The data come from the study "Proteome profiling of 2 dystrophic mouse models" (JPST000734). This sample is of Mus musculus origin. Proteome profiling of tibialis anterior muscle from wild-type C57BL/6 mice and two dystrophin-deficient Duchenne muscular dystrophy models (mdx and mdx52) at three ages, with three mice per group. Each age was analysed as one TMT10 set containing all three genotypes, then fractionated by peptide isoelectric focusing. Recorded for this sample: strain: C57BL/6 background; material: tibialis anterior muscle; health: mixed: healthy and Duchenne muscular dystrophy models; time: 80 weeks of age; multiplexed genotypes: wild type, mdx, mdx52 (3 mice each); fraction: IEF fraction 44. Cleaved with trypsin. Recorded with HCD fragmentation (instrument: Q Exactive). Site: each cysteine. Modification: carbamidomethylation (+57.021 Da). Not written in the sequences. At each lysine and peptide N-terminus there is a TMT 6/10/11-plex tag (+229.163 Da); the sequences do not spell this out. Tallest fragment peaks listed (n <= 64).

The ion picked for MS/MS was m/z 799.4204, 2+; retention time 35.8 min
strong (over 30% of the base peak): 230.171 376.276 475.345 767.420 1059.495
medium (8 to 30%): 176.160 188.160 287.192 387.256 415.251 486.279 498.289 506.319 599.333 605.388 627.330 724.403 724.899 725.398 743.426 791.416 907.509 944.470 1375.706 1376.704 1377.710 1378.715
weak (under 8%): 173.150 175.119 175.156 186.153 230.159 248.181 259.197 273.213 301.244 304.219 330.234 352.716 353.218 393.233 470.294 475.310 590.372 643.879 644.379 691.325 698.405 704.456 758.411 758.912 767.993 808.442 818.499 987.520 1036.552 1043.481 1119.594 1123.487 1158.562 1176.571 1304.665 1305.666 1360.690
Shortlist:
1) GQM(ox)EVW(diox)DVK (good, 90%)
Molecular formula: C64[13C]8H114N14[15N]2O22S
Calculated monoisotopic mass: 1596.8223 Da
Precursor error: +2.4 ppm
Matched intensity: 67%
Backbone bonds with an ion: 8 of 8
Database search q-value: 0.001
Organism: Mus musculus
Observed mass: 1596.826 Da
Order not fixed by the main ion series: none
Ions assigned:
376.276	y1
475.345	y2
590.372	y3
808.442	y4
907.509	y5
1036.552	y6
287.192	b1
415.251	b2
691.325	b4
1123.487	b7
791.416	y4-NH3
1119.594	y7-CH4SO
498.289	b3-CH4SO
627.330	b4-CH4SO
944.470	b6-CH4SO
1059.495	b7-CH4SO
1158.562	b8-CH4SO
259.197	a1
387.256	a2
767.420	precursor-CH4SO++
230.171	intact tag